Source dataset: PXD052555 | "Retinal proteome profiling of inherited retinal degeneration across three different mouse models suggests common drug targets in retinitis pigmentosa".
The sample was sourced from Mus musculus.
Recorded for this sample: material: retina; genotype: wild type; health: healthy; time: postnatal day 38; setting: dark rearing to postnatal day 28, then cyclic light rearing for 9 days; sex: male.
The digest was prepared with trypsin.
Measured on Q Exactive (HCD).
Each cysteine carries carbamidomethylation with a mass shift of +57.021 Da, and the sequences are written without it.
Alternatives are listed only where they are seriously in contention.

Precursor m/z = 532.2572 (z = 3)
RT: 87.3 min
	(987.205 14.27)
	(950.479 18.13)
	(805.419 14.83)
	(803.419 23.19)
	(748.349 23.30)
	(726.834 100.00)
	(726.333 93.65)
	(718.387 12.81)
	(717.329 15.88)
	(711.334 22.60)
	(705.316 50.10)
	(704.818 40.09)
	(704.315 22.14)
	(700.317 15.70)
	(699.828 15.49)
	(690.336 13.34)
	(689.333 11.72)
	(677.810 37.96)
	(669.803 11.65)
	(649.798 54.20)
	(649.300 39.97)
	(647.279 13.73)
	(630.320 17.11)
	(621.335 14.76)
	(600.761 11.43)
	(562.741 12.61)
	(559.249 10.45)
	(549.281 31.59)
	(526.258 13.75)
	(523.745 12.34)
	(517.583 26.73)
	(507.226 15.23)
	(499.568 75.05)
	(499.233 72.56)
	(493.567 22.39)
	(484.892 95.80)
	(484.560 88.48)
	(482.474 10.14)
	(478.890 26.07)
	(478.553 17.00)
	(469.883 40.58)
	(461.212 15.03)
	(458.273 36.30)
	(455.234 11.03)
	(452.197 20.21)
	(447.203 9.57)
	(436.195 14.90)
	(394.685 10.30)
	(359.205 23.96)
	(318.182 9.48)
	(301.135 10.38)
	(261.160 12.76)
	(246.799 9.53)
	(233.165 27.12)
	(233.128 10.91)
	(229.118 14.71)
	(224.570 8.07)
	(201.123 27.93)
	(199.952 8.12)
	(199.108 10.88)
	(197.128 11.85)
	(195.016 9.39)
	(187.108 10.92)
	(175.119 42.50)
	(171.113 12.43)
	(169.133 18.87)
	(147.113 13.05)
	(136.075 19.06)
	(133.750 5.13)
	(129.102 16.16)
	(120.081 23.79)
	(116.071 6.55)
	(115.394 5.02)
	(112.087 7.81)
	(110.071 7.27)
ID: VPTPNVSVVDLTCR + a calcium ion in place of two protons (+37.947 Da) (site open) (confidence 40%)
Observed mass: 1593.750 Da
Fragment ions: y1 = 175.12 | y3 = 436.20 | y4 = 549.28 | y10²⁺ = 600.76 | y11²⁺ = 649.30 | y12²⁺ = 699.83 | y13²⁺ = 748.35 | y13³⁺ = 499.23 | b2 = 197.13 | a2 = 169.13 | prec-H2O³⁺ = 526.26 | immonium R-NH3 = 112.09 | y13³⁺+i = 499.57 | y11²⁺+i = 649.80